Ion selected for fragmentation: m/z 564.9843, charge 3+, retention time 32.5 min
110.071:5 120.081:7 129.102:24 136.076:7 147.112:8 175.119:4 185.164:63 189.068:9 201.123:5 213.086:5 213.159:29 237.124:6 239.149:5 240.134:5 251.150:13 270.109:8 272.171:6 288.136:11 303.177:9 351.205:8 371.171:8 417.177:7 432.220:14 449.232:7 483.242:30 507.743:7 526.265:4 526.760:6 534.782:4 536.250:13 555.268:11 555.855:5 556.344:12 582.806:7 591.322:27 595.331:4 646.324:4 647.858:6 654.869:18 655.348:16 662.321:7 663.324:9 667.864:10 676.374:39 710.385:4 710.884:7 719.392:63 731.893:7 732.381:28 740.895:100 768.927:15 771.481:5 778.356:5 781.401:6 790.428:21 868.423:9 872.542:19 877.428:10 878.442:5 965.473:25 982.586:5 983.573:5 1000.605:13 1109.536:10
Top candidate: IVEGILK(+43.01)RPPDEQR
Certainty: high, 90%
Other possibilities: -
Formula: C73H125N23O23 | Backbone bonds with an ion: 10 of 13 | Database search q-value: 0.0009 | From protein: Elongin-B (ELOB, Q15370) | Location: 30-43 | Protein's organism: Homo sapiens | Measured neutral mass: 1691.931 Da
Peak assignments:
175.119: y1
185.164: a2
213.086: int(PD)
213.159: b2
303.177: y2
432.220: y3
449.232: y7^2
526.265: y8-17^2
534.782: y8^2
582.806: y9-17^2
591.322: y9^2
647.858: y10^2
667.864: y11-17^2
676.374: y11^2
731.893: y12-18^2
732.381: y12-17^2
740.895: y12^2
790.428: y13^2

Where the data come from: Origin (species): Homo sapiens. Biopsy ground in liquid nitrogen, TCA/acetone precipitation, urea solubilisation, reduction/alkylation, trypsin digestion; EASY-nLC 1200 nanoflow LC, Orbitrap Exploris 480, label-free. Sample details: material: colon biopsy tissue; clinical group: severe ulcerative colitis; treatment: none (no infliximab history). Digestion of the proteins employed trypsin. MS instrument: Orbitrap Exploris 480 | fragmentation: HCD.